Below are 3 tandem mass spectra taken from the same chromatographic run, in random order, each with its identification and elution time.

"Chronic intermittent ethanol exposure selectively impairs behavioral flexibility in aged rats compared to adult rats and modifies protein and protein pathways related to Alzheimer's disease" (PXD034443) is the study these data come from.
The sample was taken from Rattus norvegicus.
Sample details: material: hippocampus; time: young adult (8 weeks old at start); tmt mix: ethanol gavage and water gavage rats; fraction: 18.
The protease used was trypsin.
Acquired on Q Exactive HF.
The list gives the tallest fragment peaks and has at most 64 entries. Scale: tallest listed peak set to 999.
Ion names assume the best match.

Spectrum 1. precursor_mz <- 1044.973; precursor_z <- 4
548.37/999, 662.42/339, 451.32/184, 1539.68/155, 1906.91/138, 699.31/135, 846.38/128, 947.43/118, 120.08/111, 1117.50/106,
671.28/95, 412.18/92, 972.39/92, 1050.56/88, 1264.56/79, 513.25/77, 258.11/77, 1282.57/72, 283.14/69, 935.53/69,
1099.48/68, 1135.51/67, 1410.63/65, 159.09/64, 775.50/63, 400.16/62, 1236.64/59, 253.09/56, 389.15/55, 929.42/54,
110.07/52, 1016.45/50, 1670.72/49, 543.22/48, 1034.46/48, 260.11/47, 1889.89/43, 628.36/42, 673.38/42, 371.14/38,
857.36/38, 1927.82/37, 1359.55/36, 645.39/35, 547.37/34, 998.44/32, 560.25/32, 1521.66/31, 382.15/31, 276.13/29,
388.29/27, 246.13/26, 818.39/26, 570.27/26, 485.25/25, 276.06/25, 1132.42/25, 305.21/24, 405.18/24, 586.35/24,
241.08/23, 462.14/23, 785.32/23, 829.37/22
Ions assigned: imm. H = 110.07; imm. F = 120.08; imm. W = 159.09; b2 = 253.09; int. QE = 258.11; int. MQ = 260.11; int. DC[Carbamidomethyl] = 276.06; int. FQ = 276.13; int. ANP = 283.14; tag ion = 305.21; int. QEM-H2O = 371.14; b3-H2O = 382.15; int. QEM = 389.15; b3 = 400.16; int. FQE = 405.18; int. PGQE = 412.18; y1 = 451.32; int. WDC[Carbamidomethyl] = 462.14; a4 = 485.25; b4 = 513.25; int. PGQEM = 543.22; y2 = 548.37; b5 = 570.27; y3-NH3 = 645.39; y3 = 662.42; int. PGQEMQ = 671.28; b6 = 699.31; y4 = 775.50; a7 = 818.39; b7 = 846.38; b8-H2O = 929.42; y5 = 935.53; b8 = 947.43; b9-H2O = 1016.45; b9 = 1034.46; y6 = 1050.56; b10-H2O = 1117.50; b10 = 1135.51; y7 = 1236.64; b11-H2O = 1264.56; b11 = 1282.57; b12 = 1410.63; b13 = 1539.68; b14 = 1670.72; y13-NH3 = 1889.89; y13 = 1906.91; b16 = 1927.82
Peptide matches: {"HDFIGEFTSTFQEMQEGTANPGQEMQWDC[Carbamidomethyl]INPK[TMTpro]": "99%"}
Eluted at 95.3 min

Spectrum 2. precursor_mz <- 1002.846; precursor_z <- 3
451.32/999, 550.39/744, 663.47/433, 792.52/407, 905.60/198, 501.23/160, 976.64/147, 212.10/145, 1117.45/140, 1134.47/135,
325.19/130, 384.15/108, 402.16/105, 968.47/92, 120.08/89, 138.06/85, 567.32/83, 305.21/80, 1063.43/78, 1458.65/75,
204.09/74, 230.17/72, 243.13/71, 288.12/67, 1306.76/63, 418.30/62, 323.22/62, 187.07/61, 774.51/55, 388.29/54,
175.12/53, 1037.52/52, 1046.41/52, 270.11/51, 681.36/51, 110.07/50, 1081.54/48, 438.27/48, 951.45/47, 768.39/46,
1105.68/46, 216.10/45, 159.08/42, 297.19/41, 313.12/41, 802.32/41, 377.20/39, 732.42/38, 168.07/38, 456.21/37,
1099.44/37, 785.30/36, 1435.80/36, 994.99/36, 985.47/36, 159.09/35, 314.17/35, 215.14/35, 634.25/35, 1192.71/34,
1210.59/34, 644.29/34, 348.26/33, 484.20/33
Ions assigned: imm. F = 120.08; a2 = 159.08; b2 = 187.07; int. PN = 212.10; int. LE-CO = 215.14; int. TN = 216.10; int. LE = 243.13; b3-H2O = 270.11; b3 = 288.12; tag ion = 305.21; int. PNI = 325.19; b4-H2O = 384.15; b4 = 402.16; int. PNIL = 438.27; y1 = 451.32; b5-NH3 = 484.20; b5 = 501.23; y2 = 550.39; int. PNILE = 567.32; y3 = 663.47; int. PNILEN = 681.36; y4-H2O = 774.51; b8-NH3 = 785.30; y4 = 792.52; b8 = 802.32; y5 = 905.60; y6 = 976.64; b11-NH3 = 1046.41; b11 = 1063.43; y7 = 1105.68; b12-NH3 = 1117.45; b12 = 1134.47; y8 = 1192.71; y9 = 1306.76; y10 = 1435.80; b15 = 1458.65
Peptide matches: {"DATNVGDEGGFAPNILENSEALELVK[TMTpro]": "99%"}
Eluted at 98.9 min

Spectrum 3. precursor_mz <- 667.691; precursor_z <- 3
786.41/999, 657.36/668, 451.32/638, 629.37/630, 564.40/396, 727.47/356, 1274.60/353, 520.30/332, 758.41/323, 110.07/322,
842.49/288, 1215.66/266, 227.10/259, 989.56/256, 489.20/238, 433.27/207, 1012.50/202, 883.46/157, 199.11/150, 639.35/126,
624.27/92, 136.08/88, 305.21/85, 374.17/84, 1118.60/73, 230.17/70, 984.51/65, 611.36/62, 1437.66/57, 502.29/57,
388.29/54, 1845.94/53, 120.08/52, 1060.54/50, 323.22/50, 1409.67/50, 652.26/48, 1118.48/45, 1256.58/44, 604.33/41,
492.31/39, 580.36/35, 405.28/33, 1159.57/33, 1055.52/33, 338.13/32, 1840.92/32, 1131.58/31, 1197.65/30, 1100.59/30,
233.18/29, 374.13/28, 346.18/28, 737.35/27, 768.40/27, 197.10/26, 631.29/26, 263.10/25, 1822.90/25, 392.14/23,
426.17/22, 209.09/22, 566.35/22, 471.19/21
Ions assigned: imm. H = 110.07; imm. F = 120.08; imm. Y = 136.08; int. EP-CO = 199.11; int. EP-H2O = 209.09; int. EP = 227.10; int. FD = 263.10; tag ion = 305.21; int. EFD-H2O = 374.13; int. PEF = 374.17; int. EFD = 392.14; a1 = 405.28; int. FDY = 426.17; b1 = 433.27; y1 = 451.32; int. PEFD = 489.20; a2 = 492.31; b2-H2O = 502.29; b2 = 520.30; y2 = 564.40; a3 = 629.37; b3-H2O = 639.35; int. PEFDY = 652.26; b3 = 657.36; y3 = 727.47; a4 = 758.41; b4-H2O = 768.40; b4 = 786.41; y4 = 842.49; b5 = 883.46; a6 = 984.51; y5 = 989.56; b6 = 1012.50; y6-H2O = 1100.59; y6 = 1118.60; a7 = 1131.58; b7 = 1159.57; y7-H2O = 1197.65; y7 = 1215.66; b8-H2O = 1256.58; b8 = 1274.60; a9 = 1409.67; b9 = 1437.66
Peptide matches: {"[TMTpro]-QSHEPEFDYLK[TMTpro]": "99%"}
Eluted at 52.9 min